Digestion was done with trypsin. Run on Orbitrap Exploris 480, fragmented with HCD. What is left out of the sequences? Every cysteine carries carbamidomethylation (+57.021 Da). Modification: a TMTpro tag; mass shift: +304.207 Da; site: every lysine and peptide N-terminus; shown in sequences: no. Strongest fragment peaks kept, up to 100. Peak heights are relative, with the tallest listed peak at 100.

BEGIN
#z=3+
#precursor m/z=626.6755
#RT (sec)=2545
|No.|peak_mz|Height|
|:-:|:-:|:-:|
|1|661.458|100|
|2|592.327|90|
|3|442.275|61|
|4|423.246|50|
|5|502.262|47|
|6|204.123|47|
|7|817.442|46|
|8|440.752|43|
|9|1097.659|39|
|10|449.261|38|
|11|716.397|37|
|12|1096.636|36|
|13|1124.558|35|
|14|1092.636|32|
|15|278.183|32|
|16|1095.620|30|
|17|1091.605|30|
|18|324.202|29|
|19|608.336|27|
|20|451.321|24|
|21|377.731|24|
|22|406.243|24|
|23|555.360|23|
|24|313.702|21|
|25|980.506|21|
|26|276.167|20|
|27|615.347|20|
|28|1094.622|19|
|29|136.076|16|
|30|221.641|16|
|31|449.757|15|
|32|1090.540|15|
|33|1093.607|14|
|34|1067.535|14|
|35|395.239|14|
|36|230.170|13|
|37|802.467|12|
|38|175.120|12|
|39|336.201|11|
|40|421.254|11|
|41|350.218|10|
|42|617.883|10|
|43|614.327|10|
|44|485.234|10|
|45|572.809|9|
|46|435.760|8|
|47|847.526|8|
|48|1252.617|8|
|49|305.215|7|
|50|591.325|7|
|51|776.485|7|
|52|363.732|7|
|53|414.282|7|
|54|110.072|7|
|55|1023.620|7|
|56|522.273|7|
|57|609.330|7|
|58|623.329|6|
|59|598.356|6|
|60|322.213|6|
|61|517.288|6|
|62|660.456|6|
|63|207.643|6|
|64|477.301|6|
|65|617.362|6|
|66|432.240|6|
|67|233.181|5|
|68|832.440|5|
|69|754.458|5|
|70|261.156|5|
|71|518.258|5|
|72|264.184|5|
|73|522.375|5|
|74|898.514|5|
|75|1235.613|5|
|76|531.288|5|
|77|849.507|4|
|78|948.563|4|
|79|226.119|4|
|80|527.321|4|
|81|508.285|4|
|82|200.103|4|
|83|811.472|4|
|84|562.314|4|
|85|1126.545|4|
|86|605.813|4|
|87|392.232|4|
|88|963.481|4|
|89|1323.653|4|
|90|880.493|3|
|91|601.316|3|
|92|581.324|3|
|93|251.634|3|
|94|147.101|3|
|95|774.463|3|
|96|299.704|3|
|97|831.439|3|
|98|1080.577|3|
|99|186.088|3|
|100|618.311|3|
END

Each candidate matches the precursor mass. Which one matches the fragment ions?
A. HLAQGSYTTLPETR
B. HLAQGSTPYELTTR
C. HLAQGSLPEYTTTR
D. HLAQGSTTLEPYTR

Answer: A, HLAQGSYTTLPETR. The b and y ion matches total 24 for A, 19 for B, 18 for C and 18 for D.

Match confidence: almost certain
Fragment annotation:
imm H: 110.07
imm Y: 136.08
y1: 175.12
int. QG: 186.09
int. AQ: 200.10
b1^2+: 221.64
y4^2+: 251.63
y2: 276.17
b2^2+: 278.18
tag ion: 305.22
b3^2+: 313.70
b4^2+: 377.73
b5^2+: 406.24
a1: 414.28
b6-H2O^2+: 440.75
b1: 442.28
b6^2+: 449.76
y4-NH3: 485.23
y4: 502.26
b7^2+: 531.29
b2: 555.36
b8-H2O^2+: 572.81
y5: 615.35
b9-H2O^2+: 623.33
y6: 716.40
b4: 754.46
b5: 811.47
y7: 817.44
b6-H2O: 880.49
b6: 898.51
y8-NH3: 963.48
y8: 980.51
y9: 1067.54
y10: 1124.56
y11: 1252.62
y12: 1323.65